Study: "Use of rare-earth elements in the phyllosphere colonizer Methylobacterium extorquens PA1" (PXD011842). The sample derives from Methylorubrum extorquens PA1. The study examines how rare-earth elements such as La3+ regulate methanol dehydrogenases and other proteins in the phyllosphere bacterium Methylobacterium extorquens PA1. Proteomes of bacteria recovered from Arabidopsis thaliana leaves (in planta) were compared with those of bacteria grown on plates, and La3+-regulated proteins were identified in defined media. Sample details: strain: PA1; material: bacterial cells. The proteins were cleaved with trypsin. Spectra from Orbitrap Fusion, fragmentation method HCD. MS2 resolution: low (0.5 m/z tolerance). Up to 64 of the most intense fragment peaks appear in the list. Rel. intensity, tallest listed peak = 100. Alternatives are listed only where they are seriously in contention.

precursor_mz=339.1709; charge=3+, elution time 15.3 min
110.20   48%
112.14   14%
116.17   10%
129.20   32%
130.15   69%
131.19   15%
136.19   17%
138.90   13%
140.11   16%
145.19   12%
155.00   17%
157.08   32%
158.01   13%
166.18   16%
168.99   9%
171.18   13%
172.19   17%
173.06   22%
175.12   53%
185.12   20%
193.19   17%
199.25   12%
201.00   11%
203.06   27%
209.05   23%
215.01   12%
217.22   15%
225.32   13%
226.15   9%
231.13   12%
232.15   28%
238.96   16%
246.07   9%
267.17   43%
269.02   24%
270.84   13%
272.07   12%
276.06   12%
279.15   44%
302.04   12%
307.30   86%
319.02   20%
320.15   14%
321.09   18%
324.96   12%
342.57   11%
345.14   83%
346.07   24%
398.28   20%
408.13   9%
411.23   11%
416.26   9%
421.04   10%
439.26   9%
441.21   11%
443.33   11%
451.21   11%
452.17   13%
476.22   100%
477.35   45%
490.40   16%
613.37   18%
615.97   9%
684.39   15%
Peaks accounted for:
175.12: y1
232.15: y2
345.14: y3
476.22: y4
613.37: y5
307.30: y5²⁺
684.39: y6
203.06: b2
270.84: b5²⁺
157.08: y1-H2O
185.12: b2-H2O
110.20: immonium H
Proposed sequence: TTEAHMLGR
How sure: almost certain
Alternatives: none found
PTMs: none
Molecular formula: C41H70N14O14S
Monoisotopic mass: 1014.4917 Da
Mass error: -0.8 ppm
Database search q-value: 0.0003
Neutral mass: 1014.491 Da